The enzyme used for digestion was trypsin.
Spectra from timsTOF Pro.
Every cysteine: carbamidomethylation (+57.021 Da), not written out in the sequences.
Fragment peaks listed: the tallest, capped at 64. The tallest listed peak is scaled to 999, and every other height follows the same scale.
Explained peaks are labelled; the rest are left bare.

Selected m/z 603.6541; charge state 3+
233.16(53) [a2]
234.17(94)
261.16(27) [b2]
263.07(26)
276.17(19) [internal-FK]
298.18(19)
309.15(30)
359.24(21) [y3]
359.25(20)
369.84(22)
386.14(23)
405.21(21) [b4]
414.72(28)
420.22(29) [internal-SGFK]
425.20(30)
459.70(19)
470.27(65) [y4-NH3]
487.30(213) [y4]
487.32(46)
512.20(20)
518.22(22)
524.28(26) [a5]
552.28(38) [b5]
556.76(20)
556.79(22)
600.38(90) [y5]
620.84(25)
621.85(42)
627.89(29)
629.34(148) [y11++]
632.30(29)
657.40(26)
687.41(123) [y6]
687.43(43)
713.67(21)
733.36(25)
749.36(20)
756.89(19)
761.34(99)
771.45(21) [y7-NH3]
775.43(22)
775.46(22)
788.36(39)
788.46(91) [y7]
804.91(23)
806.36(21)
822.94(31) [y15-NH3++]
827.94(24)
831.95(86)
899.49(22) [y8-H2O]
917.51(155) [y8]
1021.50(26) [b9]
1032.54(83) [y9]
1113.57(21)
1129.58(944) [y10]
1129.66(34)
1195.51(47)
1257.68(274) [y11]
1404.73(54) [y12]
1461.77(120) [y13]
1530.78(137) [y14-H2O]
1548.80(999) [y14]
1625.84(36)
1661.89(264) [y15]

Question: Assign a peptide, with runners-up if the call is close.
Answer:
1. FLSGFKPDETSLQALR | confident

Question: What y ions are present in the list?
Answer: y3, y4, y5, y6, y7, y8, y9, y10, y11, y12, y13, y14 and y15.

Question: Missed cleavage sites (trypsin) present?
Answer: No missed sites.

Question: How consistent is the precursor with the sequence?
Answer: Referenced to the computed m/z of 603.6562, the error is -3.5 ppm.